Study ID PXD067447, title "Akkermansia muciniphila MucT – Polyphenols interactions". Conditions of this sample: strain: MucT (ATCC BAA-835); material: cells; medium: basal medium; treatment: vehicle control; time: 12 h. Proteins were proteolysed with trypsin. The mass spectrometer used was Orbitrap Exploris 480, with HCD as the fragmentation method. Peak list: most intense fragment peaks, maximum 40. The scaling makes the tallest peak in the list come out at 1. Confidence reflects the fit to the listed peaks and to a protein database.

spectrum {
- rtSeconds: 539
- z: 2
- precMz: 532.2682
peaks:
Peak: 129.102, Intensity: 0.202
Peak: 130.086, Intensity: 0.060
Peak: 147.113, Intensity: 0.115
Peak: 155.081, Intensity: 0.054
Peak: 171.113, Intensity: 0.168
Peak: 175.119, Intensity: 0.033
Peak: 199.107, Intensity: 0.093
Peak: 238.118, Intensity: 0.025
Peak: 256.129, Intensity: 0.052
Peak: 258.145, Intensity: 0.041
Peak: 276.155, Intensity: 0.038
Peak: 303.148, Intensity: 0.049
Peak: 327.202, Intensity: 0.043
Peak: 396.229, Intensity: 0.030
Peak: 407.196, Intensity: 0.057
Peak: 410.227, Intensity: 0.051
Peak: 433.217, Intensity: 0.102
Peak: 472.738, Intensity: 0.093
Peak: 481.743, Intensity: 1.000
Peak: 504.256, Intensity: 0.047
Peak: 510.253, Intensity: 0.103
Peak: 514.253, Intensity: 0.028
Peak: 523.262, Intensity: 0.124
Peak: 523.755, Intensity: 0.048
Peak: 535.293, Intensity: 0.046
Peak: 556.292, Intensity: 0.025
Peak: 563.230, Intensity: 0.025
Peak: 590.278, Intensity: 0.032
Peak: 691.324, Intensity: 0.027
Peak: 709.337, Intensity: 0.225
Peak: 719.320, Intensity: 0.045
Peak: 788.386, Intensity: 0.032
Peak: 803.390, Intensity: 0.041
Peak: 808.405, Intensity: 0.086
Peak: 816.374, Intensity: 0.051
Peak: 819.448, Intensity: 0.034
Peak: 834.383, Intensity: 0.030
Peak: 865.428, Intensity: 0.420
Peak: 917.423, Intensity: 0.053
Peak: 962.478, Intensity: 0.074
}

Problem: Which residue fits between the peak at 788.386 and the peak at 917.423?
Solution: gap=129.037; residue=glutamate (E); residue mass=129.043

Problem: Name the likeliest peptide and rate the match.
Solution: {"TPGVC(+71.04)KMEK": "high"}

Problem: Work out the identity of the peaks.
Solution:
y1 147.113
y2 276.155
y3 407.196
y4 535.293
y5 709.337
y6 808.405
y7 865.428
y7 2+ 433.217
y8 962.478
y8 2+ 481.743
b2 199.107
b3 256.129
b7 788.386
b8 917.423
y1-H2O 129.102
y1-NH3 130.086
y2-H2O 258.145
y5-H2O 691.324
y8-H2O 2+ 472.738
b3-H2O 238.118
a2 171.113
precursor-H2O 2+ 523.262
precursor-NH3 2+ 523.755
int PG 155.081
int C(+71.04)K 303.148
int PGVC(+71.04)K 556.292
int C(+71.04)KME 563.230

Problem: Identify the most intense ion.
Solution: That's y8 2+ at m/z 481.743, in other words the last 8 residues (PGVCKMEK), charge 2+.

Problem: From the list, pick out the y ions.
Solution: y1, y2, y3, y4, y5, y6, y7 and y8.

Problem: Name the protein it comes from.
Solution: Uncharacterized protein (Amuc_1599, B2ULN2), residues 306 to 314.

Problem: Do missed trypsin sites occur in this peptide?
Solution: Total missed: 1 (after K6).